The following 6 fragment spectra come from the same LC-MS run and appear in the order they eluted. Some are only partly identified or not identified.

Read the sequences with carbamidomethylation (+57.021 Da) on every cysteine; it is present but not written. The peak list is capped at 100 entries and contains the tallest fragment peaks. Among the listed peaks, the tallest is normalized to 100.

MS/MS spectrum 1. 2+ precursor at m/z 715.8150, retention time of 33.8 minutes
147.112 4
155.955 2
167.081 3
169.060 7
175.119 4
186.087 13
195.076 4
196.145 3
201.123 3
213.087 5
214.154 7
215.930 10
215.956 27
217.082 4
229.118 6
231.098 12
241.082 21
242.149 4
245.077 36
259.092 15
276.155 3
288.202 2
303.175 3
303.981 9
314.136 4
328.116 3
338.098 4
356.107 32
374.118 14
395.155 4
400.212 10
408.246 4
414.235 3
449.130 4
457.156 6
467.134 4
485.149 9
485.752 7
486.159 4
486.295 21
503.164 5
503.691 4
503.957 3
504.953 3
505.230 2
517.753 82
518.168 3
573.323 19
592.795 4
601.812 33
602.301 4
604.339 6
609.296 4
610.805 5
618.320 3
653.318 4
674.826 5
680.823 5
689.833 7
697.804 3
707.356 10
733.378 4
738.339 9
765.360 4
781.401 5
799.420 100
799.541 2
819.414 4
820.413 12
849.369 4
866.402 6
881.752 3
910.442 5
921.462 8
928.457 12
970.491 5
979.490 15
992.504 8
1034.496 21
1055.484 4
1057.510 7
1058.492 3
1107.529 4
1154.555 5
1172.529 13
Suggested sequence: EEDEEPESPLEK
Estimated probability: 99%
Assigned peaks: y_1 at 147.112, a_2 at 231.098, b_2-H2O at 241.082, b_2 at 259.092, y_2 at 276.155, int. PES at 314.136, b_3-H2O at 356.107, b_3 at 374.118, y_7 2+ at 400.212, b_4-H2O at 485.149, y_4 at 486.295, b_4 at 503.164, y_5 at 573.323, int. PESPLE at 653.318, y_7-H2O at 781.401, y_7 at 799.420, y_8-H2O at 910.442, y_8 at 928.457, y_9 at 1057.510, y_10 at 1172.529

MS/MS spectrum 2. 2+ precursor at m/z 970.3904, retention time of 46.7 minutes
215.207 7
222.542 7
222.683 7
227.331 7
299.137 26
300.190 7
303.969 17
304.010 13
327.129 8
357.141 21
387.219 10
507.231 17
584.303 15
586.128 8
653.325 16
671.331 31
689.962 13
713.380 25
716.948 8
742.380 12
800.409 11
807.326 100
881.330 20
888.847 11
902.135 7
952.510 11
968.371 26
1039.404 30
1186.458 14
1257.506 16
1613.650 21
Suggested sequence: YYPSGDAFASGSDDATCR
Estimated probability: 90%
Assigned peaks: a_2 at 299.137, b_2 at 327.129, int. PSGD at 357.141, y_4 at 507.231, y_16 2+ at 807.326, y_8 at 881.330, y_17 2+ at 888.847, y_9 at 968.371, y_10 at 1039.404, y_11 at 1186.458, y_12 at 1257.506, y_16 at 1613.650

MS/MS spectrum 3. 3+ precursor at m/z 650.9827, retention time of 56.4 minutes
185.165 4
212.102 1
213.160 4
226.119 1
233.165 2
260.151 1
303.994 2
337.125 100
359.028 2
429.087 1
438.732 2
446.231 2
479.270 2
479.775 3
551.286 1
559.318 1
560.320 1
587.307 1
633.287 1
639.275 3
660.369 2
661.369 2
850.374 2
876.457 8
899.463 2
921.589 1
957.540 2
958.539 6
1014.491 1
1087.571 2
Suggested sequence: SHEADVPGGPGAPENLTFR
Estimated probability: 60%
Next best: another sequence or form - 40%
Assigned peaks: y_4-NH3 2+ at 260.151, y_7 2+ at 438.732, y_10 2+ at 551.286, b_6 at 639.275, b_9 at 850.374, y_7 at 876.457

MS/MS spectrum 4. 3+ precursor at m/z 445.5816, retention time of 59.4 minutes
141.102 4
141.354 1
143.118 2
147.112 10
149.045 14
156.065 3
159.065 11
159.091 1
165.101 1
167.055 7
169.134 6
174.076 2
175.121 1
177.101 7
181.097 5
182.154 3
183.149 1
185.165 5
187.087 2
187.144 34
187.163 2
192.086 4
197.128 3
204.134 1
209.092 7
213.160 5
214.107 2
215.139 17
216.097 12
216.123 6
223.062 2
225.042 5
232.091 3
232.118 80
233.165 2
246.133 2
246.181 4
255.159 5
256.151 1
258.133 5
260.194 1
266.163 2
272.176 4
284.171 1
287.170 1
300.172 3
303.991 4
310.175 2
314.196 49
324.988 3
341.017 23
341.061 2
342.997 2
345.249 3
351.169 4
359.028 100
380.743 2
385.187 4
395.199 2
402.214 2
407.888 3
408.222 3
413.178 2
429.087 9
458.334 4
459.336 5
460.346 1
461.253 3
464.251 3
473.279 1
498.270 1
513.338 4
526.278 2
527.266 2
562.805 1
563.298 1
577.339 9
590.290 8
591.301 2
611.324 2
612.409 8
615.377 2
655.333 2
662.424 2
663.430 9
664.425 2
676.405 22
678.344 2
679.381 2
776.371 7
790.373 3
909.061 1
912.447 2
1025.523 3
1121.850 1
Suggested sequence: LPVLEQELEHK
Estimated probability: 90%
Assigned peaks: y_1 at 147.112, a_2 at 183.149, y_2-H2O at 266.163, y_2 at 284.171, y_3-H2O at 395.199, y_10 3+ at 407.888, y_10 3+ iso1 at 408.222, y_9 2+ at 562.805, y_10 2+ at 611.324, y_5 at 655.333, y_7 at 912.447, y_8 at 1025.523
Further peaks fit a co-eluting peptide: TLVLLM[Oxidation]GK, 2+, precursor 445.77. Ions: y_2 at 204.134, b_2 at 215.139, y_3 at 351.169, y_4 at 464.251, y_5 at 577.339, y_6 at 676.405

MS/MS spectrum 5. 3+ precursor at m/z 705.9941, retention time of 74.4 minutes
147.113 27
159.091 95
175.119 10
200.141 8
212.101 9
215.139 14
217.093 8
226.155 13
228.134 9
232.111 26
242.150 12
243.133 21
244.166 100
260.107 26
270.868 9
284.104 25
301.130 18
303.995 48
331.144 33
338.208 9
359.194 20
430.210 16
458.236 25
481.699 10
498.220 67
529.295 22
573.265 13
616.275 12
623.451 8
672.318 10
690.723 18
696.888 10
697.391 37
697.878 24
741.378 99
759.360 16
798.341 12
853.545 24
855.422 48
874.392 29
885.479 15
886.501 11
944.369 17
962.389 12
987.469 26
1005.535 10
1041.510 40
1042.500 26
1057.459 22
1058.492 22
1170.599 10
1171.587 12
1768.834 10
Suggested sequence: CVAVGESDGSIWNPDGIDPK
Estimated probability: 99%
Assigned peaks: y_1 at 147.113, W immonium at 159.091, int. NP at 212.101, y_2-H2O at 226.155, int. AVG at 228.134, a_2 at 232.111, y_2 at 244.166, b_2 at 260.107, int. WN at 301.130, b_3 at 331.144, y_3 at 359.194, b_4 at 430.210, int. PDGID at 498.220, y_5 at 529.295, b_6 at 616.275, y_7 at 741.378, y_8 at 855.422, b_10 at 962.389, b_11-H2O at 1057.459, parent 2+ at 1058.492

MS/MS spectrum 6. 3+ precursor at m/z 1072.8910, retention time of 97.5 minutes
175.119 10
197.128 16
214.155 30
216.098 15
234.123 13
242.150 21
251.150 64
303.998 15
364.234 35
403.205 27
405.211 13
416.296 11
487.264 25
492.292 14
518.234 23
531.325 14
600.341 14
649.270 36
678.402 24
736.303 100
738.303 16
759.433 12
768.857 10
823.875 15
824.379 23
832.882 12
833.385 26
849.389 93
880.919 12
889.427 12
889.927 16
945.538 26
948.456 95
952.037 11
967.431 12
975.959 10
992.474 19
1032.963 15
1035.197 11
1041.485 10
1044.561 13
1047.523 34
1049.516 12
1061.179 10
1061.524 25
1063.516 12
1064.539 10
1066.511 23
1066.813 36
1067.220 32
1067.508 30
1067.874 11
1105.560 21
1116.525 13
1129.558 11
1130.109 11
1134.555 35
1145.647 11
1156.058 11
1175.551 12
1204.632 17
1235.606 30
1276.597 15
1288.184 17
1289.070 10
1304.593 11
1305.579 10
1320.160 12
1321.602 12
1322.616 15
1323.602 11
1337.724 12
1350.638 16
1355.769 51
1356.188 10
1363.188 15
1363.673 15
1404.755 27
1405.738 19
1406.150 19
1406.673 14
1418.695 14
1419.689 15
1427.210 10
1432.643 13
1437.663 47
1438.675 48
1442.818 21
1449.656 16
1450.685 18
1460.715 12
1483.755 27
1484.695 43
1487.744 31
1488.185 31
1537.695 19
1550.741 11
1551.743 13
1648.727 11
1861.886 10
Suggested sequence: LHLQSTDYGNFLANEASPLTVSVIDDRLK
Estimated probability: 99%
Assigned peaks: b_2 at 251.150, b_3 at 364.234, y_3 at 416.296, b_4 at 492.292, y_4 at 531.325, y_12 2+ at 678.402, y_6 at 759.433, y_8 at 945.538, y_28 3+ at 1035.197, y_19 2+ at 1044.561, parent-NH3 3+ at 1067.220, y_21 2+ at 1130.109, y_10 at 1145.647, b_11 at 1276.597, y_12 at 1355.769, y_25 2+ at 1363.188, y_26-NH3 2+ at 1418.695, y_26 2+ at 1427.210, y_13 at 1442.818, b_13 at 1460.715, y_27 2+ at 1483.755, b_17 at 1861.886
Further peaks fit a co-eluting peptide: GIDVQQVSLVINYDLPTNR, 2+, precursor 1072.57. Ions: y_1 at 175.119, y_4 at 487.264, y_5 at 600.341, y_8 at 992.474, y_9 at 1105.560, y_10 at 1204.632, y_12 at 1404.755

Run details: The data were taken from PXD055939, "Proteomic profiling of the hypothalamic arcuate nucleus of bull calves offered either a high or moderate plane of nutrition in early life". The material is from Bos taurus. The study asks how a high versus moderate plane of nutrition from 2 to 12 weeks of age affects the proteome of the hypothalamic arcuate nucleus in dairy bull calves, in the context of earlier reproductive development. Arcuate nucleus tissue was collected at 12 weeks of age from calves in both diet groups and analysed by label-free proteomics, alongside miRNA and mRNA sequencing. Recorded for this sample: material: hypothalamic arcuate nucleus. Proteolytic enzyme: trypsin. Recorded with HCD fragmentation (instrument: Q Exactive HF).